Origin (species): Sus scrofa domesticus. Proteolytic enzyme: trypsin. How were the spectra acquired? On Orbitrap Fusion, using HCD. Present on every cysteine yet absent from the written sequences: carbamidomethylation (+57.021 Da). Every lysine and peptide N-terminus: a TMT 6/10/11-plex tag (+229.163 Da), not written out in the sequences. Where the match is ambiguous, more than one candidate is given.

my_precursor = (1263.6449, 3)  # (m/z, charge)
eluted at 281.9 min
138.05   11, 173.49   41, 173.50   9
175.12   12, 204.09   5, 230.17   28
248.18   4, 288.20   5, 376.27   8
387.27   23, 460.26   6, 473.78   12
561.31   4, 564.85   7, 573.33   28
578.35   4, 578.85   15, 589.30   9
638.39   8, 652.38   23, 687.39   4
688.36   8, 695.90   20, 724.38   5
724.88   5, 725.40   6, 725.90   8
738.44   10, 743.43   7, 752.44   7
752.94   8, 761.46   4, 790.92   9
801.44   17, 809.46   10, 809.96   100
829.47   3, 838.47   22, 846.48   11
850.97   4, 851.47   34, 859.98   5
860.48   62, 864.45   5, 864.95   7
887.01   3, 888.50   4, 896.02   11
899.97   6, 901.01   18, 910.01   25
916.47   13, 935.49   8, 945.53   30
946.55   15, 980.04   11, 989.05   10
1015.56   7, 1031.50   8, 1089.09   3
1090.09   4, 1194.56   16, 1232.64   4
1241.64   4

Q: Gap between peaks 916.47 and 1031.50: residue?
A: The residue mass of aspartate (D) is 115.03, which matches the gap of 115.03.

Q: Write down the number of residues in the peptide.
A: 30 residues long.

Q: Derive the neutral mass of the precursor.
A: Mass (neutral) 3787.913 Da, computed as (m/z − 1.00728) × 3.

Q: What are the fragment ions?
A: 175.12 [y1 +R], 288.20 [y2 +L], 387.27 [y3 +V], 573.33 [y5 +AD], 688.36 [y6 +D], 801.44 [y7 +I], 916.47 [y8 +D], 1031.50 [y9 +D], 1194.56 [y10 +Y], 460.26 [b2 +TE], 589.30 [b3 +E], 946.55 [b4 +K], 473.78 [b4^2], 578.85 [b6^2 +PI], 652.38 [b7^2 +F], 695.90 [b8^2 +S], 752.44 [b9^2 +L], 809.96 [b10^2 +D], 860.48 [b11^2 +T], 910.01 [b12^2 +V], 945.53 [b13^2 +A], 989.05 [b14^2 +S], 1089.09 [b16^2 +AE], 1241.64 [b19^2 +SMS], 743.43 [b9-H2O^2], 851.47 [b11-H2O^2], 901.01 [b12-H2O^2], 980.04 [b14-H2O^2], 1015.56 [b15-H2O^2], 1232.64 [b19-H2O^2], 561.31 [a3], 230.17 [cleaved tag], 752.94 [b9^2 isotope]

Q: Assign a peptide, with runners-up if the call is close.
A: TEEKPIFSLDTVASAESMSIYDDIDADVLR
Conf.: 99%